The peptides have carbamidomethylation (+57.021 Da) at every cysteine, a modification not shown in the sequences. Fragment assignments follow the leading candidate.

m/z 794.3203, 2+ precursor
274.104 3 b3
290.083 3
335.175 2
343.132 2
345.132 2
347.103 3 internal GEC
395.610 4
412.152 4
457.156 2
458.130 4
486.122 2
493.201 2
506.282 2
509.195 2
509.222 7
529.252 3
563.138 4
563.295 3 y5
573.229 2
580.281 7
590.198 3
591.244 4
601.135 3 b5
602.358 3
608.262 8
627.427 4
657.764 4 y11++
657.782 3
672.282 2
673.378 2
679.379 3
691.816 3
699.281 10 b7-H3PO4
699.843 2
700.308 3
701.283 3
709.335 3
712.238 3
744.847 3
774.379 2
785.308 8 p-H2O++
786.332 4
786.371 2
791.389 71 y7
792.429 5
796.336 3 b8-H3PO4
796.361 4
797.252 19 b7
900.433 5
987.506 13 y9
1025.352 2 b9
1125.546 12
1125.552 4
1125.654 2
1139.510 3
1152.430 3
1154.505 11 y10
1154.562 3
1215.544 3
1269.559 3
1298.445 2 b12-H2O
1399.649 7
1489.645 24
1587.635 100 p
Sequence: SGECS[Phospho]PVPMGSFPR
Estimated confidence: 0.90
Chemical formula: C63H99N18O24PS2; Calculated mass: 1586.6259 Da; Precursor error: +0.1 ppm; Bond coverage: 5 of 13; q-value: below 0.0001; Residues whose order the peaks leave open: S1-E3, P6-V7, P8-M9, G10-R14

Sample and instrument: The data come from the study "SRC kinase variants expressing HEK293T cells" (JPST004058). The sample was sourced from Homo sapiens. The sample: strain: HEK293T; material: cell lysate; extract: TiO2 phosphopeptide enrichment; genotype: GFP only (control). Protease used: trypsin.